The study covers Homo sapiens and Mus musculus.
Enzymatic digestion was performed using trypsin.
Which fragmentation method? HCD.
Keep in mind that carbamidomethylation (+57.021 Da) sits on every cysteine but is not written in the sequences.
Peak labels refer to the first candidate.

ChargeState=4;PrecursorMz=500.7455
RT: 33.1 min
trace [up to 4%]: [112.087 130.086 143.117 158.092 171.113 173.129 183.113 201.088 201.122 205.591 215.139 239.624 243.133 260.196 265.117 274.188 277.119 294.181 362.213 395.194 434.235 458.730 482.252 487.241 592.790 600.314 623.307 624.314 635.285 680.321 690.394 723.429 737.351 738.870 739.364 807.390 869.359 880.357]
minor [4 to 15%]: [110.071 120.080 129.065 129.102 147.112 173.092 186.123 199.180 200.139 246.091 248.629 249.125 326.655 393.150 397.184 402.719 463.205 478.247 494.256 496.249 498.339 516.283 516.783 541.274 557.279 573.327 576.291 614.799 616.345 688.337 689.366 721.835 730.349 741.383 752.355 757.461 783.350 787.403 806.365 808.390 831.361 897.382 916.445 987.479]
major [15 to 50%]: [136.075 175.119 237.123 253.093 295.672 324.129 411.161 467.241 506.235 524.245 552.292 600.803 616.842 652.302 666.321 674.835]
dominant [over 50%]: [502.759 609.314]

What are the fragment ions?
110.07 immonium H; 112.09 immonium R-NH3; 143.12 int VA-CO; 158.09 y1-NH3; 171.11 int VA; 173.09 int AE-CO; 173.13 int SI-CO; 175.12 y1; 183.11 int SI-H2O; 201.09 int AE; 201.12 int SI; 246.09 int MN; 253.09 b2; 295.67 y5 2+; 324.13 b3; 326.66 b6 2+; 393.15 b4-H2O; 402.72 y7 2+; 411.16 b4; 434.24 y4; 458.73 y8-NH3 2+; 467.24 y8 2+; 496.25 a5; 502.76 y9 2+; 506.24 b5-H2O; 524.25 b5; 552.29 y10 2+; 600.31 y11-H2O 2+; 600.80 y11-NH3 2+; 609.31 y11 2+; 652.30 b6; 666.32 y12-NH3 2+; 674.84 y12 2+; 688.34 y6-NH3; 730.35 y13-NH3 2+; 738.87 y13 2+; 739.36 y13 2+ 13C; 783.35 b7; 787.40 y7-NH3; 880.36 b8-NH3; 897.38 b8; 916.45 y8-NH3; 987.48 y9-NH3

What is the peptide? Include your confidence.
DHASIQMNVAEVDRTTGR
Confidence: confident, 99%
Not ruled out: n/a

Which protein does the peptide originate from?
Small ribosomal subunit protein eS21 (Rps21, Q9CQR2, Mus musculus), residues 28 to 45; number of other genes with the same peptide: 1.

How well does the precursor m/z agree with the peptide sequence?
The computed m/z is 500.7458; the error is therefore -0.6 ppm.